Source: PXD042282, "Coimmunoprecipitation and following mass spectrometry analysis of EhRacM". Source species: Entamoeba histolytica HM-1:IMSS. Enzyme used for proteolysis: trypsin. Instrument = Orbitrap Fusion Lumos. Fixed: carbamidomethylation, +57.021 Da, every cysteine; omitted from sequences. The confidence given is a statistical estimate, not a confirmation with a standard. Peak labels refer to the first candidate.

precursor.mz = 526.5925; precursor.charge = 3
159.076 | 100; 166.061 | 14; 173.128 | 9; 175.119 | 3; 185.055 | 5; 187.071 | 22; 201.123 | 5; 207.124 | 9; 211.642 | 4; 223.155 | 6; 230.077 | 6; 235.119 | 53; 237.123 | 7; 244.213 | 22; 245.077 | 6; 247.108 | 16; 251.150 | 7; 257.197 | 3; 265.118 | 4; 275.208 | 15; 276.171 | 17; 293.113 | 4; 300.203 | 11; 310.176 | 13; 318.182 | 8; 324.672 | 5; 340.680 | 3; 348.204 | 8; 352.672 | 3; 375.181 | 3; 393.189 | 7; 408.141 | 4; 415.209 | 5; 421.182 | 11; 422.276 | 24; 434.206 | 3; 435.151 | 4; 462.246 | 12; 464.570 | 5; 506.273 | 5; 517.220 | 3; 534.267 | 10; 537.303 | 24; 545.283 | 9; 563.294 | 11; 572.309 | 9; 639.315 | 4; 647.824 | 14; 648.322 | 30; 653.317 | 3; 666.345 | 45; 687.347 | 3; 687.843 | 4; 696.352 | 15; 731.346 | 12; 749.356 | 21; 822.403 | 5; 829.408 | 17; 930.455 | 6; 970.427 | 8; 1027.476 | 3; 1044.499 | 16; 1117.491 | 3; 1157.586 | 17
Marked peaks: 159.076 -> a(2)+, 187.071 -> b(2)+, 207.124 -> int(PH-CO), 211.642 -> y(3)++, 223.155 -> int(HI-CO), 235.119 -> int(PH), 237.123 -> int(TY-CO), 245.077 -> int(ED), 247.108 -> int(TY-H2O), 251.150 -> int(HI), 257.197 -> y(2)-H2O+, 265.118 -> int(TY), 275.208 -> y(2)+, 276.171 -> int(FK), 293.113 -> int(YE), 324.672 -> y(5)-H2O++, 348.204 -> int(PHI), 375.181 -> b(7)++, 393.189 -> a(4)+, 408.141 -> int(YED), 415.209 -> y(6)++, 421.182 -> b(4)+, 422.276 -> y(3)+, 462.246 -> int(PHIN), 464.570 -> y(11)+++, 506.273 -> a(5)+, 534.267 -> b(5)+, 537.303 -> y(4)+, 563.294 -> int(PHINT), 639.315 -> y(10)-NH3++, 647.824 -> y(10)++, 666.345 -> y(5)+, 687.347 -> y(11)-H2O++, 687.843 -> y(11)-NH3++, 696.352 -> y(11)++, 731.346 -> b(7)-H2O+, 749.356 -> b(7)+, 829.408 -> y(6)+, 930.455 -> y(7)+, 1027.476 -> y(8)-NH3+, 1044.499 -> y(8)+, 1157.586 -> y(9)+
Best candidate: DAPHINTYEDFKK
Posterior probability: 99%
Modifications: none; Calculated mass: 1576.7522 Da; Backbone bonds with an ion: 10 of 12; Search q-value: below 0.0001; From protein: Phospholipase B-like (EHI_114320, C4M8M7); Location: 428-440; Observed mass: 1576.756 Da; Stretches of unproven order: D1-A2